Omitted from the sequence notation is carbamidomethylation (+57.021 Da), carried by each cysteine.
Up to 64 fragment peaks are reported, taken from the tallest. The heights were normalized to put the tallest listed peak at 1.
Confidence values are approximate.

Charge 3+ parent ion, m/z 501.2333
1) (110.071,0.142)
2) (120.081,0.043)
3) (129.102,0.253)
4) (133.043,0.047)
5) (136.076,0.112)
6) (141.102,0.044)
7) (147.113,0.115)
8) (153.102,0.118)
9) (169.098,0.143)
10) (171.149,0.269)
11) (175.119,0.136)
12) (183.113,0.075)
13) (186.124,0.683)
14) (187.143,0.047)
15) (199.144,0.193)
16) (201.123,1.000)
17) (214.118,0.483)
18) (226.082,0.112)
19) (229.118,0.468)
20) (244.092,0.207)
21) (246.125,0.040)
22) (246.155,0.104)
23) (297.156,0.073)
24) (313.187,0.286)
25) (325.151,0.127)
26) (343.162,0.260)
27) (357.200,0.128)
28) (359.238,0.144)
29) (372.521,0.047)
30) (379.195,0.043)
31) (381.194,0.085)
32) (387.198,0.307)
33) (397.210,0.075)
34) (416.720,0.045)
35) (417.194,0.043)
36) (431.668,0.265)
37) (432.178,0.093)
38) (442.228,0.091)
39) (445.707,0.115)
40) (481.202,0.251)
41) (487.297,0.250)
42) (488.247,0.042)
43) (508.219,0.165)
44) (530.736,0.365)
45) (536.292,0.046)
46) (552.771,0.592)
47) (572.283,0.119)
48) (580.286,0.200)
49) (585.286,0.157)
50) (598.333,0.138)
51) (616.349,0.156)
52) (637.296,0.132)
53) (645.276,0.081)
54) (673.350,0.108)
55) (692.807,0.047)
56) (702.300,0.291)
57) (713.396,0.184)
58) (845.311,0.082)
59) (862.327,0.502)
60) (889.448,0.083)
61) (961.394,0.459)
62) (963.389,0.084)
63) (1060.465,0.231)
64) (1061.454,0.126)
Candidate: VENVVVCGHSNCK - confident, 99%
Modifications: only the fixed ones
Theoretical neutral mass: 1500.6813 Da
Explained intensity: 64%
Bond coverage: 9 of 12
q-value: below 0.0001
Protein match: Carbonic anhydrase (NEMVEDRAFT_v1g186479, A7S717)
Location: 94-106
Observed mass: 1500.678 Da
Order not fixed by the main ion series: V1-E2, S10-C12
Fragment matches:
110.07 → immonium H
129.10 → y1-H2O
133.04 → immonium C(cam)
147.11 → y1
171.15 → internal VV-CO
186.12 → internal NV-CO
199.14 → internal VV
201.12 → a2
214.12 → internal NV
226.08 → internal EN-H2O
229.12 → b2
244.09 → internal EN
313.19 → internal NVV
325.15 → b3-H2O
343.16 → b3
431.67 → y7++
442.23 → b4
481.20 → y8++
508.22 → y4
530.74 → y9++
637.30 → y11++
645.28 → y5
692.81 → y12-H2O++
702.30 → y6
845.31 → y7-NH3
862.33 → y7
961.39 → y8
1060.47 → y9

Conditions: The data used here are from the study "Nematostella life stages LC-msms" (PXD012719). This sample is of Nematostella vectensis origin. Digested with trypsin. Precursors were fragmented using HCD; instrument: Q Exactive.